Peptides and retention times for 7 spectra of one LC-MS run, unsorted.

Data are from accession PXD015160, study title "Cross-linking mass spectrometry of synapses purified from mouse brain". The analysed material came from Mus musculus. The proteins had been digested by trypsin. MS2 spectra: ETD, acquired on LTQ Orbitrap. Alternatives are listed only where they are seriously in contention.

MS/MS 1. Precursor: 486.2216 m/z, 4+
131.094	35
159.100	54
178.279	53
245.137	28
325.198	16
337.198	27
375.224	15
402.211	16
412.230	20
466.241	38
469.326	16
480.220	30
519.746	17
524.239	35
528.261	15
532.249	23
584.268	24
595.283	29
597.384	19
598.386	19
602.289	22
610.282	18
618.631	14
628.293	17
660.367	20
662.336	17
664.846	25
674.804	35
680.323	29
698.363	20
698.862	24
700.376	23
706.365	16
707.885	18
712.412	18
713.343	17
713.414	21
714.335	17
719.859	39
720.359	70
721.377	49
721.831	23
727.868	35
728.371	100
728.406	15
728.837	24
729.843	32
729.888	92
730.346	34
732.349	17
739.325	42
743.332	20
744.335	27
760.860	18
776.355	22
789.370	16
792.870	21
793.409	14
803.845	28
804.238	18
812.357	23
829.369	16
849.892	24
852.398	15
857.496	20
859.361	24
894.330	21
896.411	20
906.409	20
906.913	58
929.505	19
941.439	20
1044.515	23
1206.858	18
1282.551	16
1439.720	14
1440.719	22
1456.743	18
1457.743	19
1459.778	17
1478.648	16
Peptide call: YREEEATAAEDTADDKK 99%
Marked peaks: 131.09 [z1], 776.36 [z7], 524.24 [z10++], 610.28 [z12++], 674.80 [z13++], 739.33 [z14++], 803.85 [z15++], 337.20 [c2], 466.24 [c3], 595.28 [c4], 896.41 [c7], 519.75 [c9++], 584.27 [c10++], 1282.55 [c11], 375.22 [z3+H], 662.34 [z6+H], 906.41 [z8+H], 1478.65 [z14+H]
Retention time: 26.0 min

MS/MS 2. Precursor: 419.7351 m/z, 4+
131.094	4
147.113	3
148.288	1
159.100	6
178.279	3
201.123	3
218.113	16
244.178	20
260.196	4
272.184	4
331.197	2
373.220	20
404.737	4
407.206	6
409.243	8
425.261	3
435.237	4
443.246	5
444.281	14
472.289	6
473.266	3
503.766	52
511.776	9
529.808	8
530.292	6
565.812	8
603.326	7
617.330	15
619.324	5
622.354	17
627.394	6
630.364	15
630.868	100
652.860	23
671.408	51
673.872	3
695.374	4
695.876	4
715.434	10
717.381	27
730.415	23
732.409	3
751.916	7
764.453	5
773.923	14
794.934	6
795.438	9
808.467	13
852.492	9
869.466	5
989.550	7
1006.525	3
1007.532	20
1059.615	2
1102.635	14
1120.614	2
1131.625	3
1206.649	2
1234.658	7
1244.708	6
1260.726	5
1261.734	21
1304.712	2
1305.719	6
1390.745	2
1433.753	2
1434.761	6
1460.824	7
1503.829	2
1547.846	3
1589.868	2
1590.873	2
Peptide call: AELINIHHLM[+15.9949]VELK 99%
Marked peaks: 147.11 [y1], 260.20 [y2], 131.09 [z1], 244.18 [z2], 373.22 [z3], 472.29 [z4], 619.32 [z5], 732.41 [z6], 869.47 [z7], 435.24 [z7++], 1006.53 [z8], 503.77 [z8++], 617.33 [z10++], 673.87 [z11++], 730.42 [z12++], 794.93 [z13++], 530.29 [z13+++], 218.11 [c2], 331.20 [c3], 444.28 [c4], 671.41 [c6], 808.47 [c7], 404.74 [c7++], 473.27 [c8++], 529.81 [c9++], 603.33 [c10++], 1304.71 [c11], 652.86 [c11++], 1433.75 [c12], 717.38 [c12++], 773.92 [c13++], 1007.53 [z8+H], 1120.61 [z9+H], 1234.66 [z10+H], 1460.82 [z12+H], 1589.87 [z13+H], 795.44 [z13++ isotope], 1590.87 [z13+H isotope]
Retention time: 102.0 min

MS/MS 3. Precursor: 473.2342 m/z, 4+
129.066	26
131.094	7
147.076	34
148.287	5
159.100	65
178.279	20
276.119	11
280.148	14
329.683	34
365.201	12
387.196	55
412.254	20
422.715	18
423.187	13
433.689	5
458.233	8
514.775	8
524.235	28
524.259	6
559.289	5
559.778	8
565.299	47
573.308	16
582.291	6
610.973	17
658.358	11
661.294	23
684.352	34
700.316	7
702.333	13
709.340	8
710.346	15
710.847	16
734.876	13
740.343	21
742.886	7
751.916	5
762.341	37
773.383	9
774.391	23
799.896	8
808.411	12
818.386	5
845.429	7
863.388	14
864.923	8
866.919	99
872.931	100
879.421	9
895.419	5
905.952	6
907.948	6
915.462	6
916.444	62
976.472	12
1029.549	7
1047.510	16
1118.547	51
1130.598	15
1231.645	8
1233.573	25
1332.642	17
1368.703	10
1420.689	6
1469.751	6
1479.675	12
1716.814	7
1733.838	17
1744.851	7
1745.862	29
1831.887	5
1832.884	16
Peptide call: EEFTHTTLAADVM[+15.9949]RPR 99%
Marked peaks: 159.10 [z1], 412.25 [z3], 559.29 [z4], 280.15 [z4++], 658.36 [z5], 329.68 [z5++], 773.38 [z6], 387.20 [z6++], 422.72 [z7++], 915.46 [z8], 458.23 [z8++], 514.78 [z9++], 565.30 [z10++], 684.35 [z12++], 734.88 [z13++], 808.41 [z14++], 1744.85 [z15], 872.93 [z15++], 582.29 [z15+++], 147.08 [c1], 276.12 [c2], 423.19 [c3], 524.24 [c4], 661.29 [c5], 762.34 [c6], 863.39 [c7], 976.47 [c8], 1047.51 [c9], 524.26 [c9++], 1118.55 [c10], 559.78 [c10++], 1233.57 [c11], 1332.64 [c12], 1479.68 [c13], 740.34 [c13++], 818.39 [c14++], 866.92 [c15++], 774.39 [z6+H], 845.43 [z7+H], 1029.55 [z9+H], 1130.60 [z10+H], 1231.65 [z11+H], 1368.70 [z12+H], 1469.75 [z13+H], 1745.86 [z15+H]
Retention time: 61.5 min

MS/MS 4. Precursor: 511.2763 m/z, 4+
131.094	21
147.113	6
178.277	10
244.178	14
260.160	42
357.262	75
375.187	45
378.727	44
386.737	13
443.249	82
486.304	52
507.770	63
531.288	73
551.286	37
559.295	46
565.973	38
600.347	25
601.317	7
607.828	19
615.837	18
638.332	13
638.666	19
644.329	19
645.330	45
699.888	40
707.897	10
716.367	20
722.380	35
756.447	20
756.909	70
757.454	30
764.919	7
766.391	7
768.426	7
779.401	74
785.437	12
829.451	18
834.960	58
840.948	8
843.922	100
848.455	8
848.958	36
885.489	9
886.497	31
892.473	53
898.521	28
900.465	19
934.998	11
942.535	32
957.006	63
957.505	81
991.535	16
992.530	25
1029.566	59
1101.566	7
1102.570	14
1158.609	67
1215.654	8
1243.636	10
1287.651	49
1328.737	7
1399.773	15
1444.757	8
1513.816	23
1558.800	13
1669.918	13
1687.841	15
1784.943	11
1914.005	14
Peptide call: LEDRNALLSEERNELLK 99%
Marked peaks: 147.11 [y1], 131.09 [z1], 244.18 [z2], 357.26 [z3], 486.30 [z4], 600.35 [z5], 756.45 [z6], 378.73 [z6++], 885.49 [z7], 443.25 [z7++], 507.77 [z8++], 1101.57 [z9], 551.29 [z9++], 607.83 [z10++], 699.89 [z12++], 756.91 [z13++], 834.96 [z14++], 892.47 [z15++], 260.16 [c2], 375.19 [c3], 531.29 [c4], 645.33 [c5], 716.37 [c6], 829.45 [c7], 942.54 [c8], 1029.57 [c9], 1158.61 [c10], 1287.65 [c11], 644.33 [c11++], 722.38 [c12++], 779.40 [c13++], 843.92 [c14++], 900.47 [c15++], 957.01 [c16++], 757.45 [z6+H], 886.50 [z7+H], 1102.57 [z9+H], 1215.65 [z10+H], 1328.74 [z11+H], 1399.77 [z12+H], 1513.82 [z13+H], 1669.92 [z14+H], 1784.94 [z15+H], 957.51 [c16++ isotope]
Retention time: 78.6 min

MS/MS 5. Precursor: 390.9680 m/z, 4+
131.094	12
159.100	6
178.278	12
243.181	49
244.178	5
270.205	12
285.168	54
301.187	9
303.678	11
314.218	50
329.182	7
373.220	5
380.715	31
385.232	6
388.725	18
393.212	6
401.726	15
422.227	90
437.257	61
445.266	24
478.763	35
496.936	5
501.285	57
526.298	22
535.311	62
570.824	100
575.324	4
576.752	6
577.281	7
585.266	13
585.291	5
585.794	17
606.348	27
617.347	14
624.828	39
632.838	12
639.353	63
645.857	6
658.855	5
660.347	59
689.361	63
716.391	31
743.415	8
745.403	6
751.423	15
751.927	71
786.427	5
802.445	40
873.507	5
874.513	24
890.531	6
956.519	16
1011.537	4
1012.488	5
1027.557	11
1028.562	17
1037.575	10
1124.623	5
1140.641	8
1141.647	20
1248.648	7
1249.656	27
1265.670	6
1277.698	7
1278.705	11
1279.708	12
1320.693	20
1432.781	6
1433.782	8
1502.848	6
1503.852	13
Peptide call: KPADPYLGPALHGPK 99%
Marked peaks: 301.19 [y3], 131.09 [z1], 285.17 [z3], 422.23 [z4], 535.31 [z5], 606.35 [z6], 303.68 [z6++], 380.72 [z8++], 873.51 [z9], 437.26 [z9++], 1248.65 [z12], 624.83 [z12++], 660.35 [z13++], 243.18 [c2], 314.22 [c3], 526.30 [c5], 689.36 [c6], 802.45 [c7], 401.73 [c7++], 956.52 [c9], 478.76 [c9++], 1027.56 [c10], 1140.64 [c11], 570.82 [c11++], 1277.70 [c12], 639.35 [c12++], 716.39 [c14++], 874.51 [z9+H], 1037.58 [z10+H], 1249.66 [z12+H], 1320.69 [z13+H]
Retention time: 59.5 min

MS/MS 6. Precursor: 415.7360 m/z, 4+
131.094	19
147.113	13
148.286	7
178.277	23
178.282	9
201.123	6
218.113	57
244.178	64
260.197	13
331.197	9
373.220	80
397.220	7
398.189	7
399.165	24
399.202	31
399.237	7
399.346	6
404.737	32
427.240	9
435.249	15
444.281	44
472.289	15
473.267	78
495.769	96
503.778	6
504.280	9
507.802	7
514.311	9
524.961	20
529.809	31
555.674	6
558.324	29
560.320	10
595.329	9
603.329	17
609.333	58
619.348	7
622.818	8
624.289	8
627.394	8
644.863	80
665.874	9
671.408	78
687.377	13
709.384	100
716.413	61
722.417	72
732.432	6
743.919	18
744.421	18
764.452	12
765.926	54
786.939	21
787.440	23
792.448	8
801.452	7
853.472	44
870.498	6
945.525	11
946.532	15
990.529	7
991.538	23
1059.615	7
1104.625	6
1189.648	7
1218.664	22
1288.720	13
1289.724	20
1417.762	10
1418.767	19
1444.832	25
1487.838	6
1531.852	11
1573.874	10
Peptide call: AELINIHHLMVELK 99%
Marked peaks: 147.11 [y1], 260.20 [y2], 619.35 [y5], 732.43 [y6], 131.09 [z1], 244.18 [z2], 373.22 [z3], 472.29 [z4], 603.33 [z5], 716.41 [z6], 853.47 [z7], 427.24 [z7++], 990.53 [z8], 495.77 [z8++], 609.33 [z10++], 665.87 [z11++], 722.42 [z12++], 786.94 [z13++], 524.96 [z13+++], 218.11 [c2], 331.20 [c3], 444.28 [c4], 558.32 [c5], 671.41 [c6], 404.74 [c7++], 945.53 [c8], 473.27 [c8++], 529.81 [c9++], 1189.65 [c10], 595.33 [c10++], 397.22 [c10+++], 1288.72 [c11], 644.86 [c11++], 1417.76 [c12], 709.38 [c12++], 765.93 [c13++], 991.54 [z8+H], 1104.63 [z9+H], 1218.66 [z10+H], 1444.83 [z12+H], 1573.87 [z13+H], 787.44 [z13++ isotope]
Retention time: 119.5 min

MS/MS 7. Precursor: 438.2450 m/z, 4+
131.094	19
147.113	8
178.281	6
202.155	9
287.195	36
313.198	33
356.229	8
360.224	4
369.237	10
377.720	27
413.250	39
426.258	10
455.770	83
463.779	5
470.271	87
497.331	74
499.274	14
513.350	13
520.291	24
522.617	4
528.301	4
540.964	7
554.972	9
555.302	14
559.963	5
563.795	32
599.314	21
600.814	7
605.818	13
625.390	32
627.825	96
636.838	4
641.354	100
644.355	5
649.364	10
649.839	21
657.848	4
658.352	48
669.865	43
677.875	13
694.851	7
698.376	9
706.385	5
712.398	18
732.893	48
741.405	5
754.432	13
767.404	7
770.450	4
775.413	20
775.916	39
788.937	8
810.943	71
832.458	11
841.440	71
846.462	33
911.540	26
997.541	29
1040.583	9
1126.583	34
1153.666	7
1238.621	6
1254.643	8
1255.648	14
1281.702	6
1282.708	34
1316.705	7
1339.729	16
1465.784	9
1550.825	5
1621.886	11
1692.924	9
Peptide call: ALGPGGELEREQLPRK 99%
Marked peaks: 147.11 [y1], 513.35 [y4], 770.45 [y6], 131.09 [z1], 287.20 [z2], 497.33 [z4], 625.39 [z5], 313.20 [z5++], 754.43 [z6], 377.72 [z6++], 455.77 [z7++], 520.29 [z8++], 1281.70 [z10], 641.35 [z10++], 669.87 [z11++], 698.38 [z12++], 775.41 [z14++], 554.97 [z15+++], 202.16 [c2], 356.23 [c4], 413.25 [c5], 470.27 [c6], 599.31 [c7], 712.40 [c8], 841.44 [c9], 997.54 [c10], 499.27 [c10++], 1126.58 [c11], 563.80 [c11++], 1254.64 [c12], 627.83 [c12++], 732.89 [c14++], 810.94 [c15++], 540.96 [c15+++], 911.54 [z7+H], 1040.58 [z8+H], 1153.67 [z9+H], 1282.71 [z10+H], 1339.73 [z11+H], 1550.83 [z14+H], 555.30 [z15+++ isotope]
Retention time: 58.0 min